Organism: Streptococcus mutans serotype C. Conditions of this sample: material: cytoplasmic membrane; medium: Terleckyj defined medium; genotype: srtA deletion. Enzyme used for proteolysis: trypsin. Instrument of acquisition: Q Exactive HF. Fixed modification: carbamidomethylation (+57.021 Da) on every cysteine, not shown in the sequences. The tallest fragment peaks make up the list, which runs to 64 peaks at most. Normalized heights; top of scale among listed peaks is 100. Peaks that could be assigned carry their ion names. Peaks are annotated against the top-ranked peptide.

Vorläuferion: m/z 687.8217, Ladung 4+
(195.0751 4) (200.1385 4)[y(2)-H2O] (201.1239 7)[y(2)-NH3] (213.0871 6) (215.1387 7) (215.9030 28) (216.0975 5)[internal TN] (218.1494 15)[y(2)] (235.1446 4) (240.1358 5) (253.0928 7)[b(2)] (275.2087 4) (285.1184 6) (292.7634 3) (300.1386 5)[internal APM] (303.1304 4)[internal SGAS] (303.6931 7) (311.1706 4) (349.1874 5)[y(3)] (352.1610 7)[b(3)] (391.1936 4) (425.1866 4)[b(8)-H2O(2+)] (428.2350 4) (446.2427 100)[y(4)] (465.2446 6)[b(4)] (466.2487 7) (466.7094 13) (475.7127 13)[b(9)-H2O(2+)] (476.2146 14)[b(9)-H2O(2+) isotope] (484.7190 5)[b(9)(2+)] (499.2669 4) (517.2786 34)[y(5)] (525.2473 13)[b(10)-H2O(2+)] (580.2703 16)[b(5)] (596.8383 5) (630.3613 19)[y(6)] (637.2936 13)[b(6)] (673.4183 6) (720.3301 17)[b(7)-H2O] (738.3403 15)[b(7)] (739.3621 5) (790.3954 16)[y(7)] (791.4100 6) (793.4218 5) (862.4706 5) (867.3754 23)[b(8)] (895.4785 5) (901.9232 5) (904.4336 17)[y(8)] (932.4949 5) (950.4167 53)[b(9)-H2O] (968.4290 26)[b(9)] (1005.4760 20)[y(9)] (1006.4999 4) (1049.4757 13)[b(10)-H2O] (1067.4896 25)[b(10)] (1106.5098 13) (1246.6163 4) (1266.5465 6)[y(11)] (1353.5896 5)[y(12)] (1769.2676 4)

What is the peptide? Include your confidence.
HDVLDGTETVISGASCTTNCLAPMAK (0.99)

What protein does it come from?
Glyceraldehyde-3-phosphate dehydrogenase (gapC, Q8DVV3), residues 138 to 163.